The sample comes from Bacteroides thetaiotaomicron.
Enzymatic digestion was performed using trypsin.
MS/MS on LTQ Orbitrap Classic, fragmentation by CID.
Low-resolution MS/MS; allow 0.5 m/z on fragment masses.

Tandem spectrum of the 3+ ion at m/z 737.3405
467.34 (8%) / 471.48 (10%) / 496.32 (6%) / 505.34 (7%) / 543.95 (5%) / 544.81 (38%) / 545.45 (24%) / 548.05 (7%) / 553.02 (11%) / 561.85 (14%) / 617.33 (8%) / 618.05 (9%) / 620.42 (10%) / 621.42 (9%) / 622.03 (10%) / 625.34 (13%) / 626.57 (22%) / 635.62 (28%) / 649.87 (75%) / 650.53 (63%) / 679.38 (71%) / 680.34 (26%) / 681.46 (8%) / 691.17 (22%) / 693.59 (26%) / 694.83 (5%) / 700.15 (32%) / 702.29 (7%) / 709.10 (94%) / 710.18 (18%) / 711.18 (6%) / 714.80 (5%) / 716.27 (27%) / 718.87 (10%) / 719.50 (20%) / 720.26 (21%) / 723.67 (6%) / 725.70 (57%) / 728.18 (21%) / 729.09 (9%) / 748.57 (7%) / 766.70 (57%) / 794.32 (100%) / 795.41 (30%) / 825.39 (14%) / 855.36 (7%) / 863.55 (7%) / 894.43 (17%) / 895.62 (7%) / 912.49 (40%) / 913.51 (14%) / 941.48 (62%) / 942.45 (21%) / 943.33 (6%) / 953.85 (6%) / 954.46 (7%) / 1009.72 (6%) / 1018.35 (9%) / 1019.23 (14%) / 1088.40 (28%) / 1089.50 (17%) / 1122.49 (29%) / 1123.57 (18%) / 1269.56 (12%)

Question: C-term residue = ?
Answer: Arginine (R)

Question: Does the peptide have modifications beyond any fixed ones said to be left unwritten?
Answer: Yes, it has oxidation on M13.

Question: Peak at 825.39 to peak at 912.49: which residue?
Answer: Spacing 87.10 -> serine (S), residue mass 87.03.

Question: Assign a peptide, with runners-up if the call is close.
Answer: STADHIISSPLFM[Oxidation]DPDYER
Match probability: 99%
Not ruled out: none

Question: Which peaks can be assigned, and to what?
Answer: 467.34 y3 | 679.38 y5 | 794.32 y6 | 941.48 y7 | 471.48 y7^2+ | 1088.40 y8 | 544.81 y8^2+ | 649.87 y10^2+ | 693.59 y11^2+ | 625.34 b6 | 825.39 b8 | 912.49 b9 | 505.34 b10^2+ | 1122.49 b11 | 561.85 b11^2+ | 1269.56 b12 | 635.62 b12^2+ | 709.10 b13^2+ | 766.70 b14^2+ | 953.85 b17^2+ | 1018.35 b18^2+ | 894.43 b9-H2O | 496.32 b10-H2O^2+ | 553.02 b11-H2O^2+ | 626.57 b12-H2O^2+ | 700.15 b13-H2O^2+ | 863.55 b16-H2O^2+ | 680.34 y5 iso1 | 795.41 y6 iso1 | 895.62 b9-H2O iso1 | 913.51 b9 iso1 | 942.45 y7 iso1 | 1089.50 y8 iso1 | 1123.57 b11 iso1

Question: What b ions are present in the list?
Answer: b6, b8, b9, b10, b11, b12, b13, b14, b17 and b18.

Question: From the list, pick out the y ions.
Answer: y3, y5, y6, y7, y8, y10 and y11.